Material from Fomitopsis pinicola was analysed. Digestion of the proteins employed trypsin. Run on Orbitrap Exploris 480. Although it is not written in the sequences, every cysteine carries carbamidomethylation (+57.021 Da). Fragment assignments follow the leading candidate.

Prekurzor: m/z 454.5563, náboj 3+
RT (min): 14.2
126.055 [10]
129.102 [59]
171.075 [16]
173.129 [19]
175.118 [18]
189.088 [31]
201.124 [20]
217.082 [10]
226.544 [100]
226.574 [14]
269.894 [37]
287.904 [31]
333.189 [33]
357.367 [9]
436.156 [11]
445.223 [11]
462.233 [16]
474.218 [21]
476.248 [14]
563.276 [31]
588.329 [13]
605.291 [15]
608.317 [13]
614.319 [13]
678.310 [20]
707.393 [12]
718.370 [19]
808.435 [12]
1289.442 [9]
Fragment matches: 175.118 = y1, 189.088 = a2, 217.082 = b2, 333.189 = y3, 462.233 = y4, 474.218 = b4, 563.276 = y5, 678.310 = y6
ID: SEKEPLDTEASR 0.99
PTMs: none | Monoisotopic mass: 1360.6470 Da | Matched intensity: 28%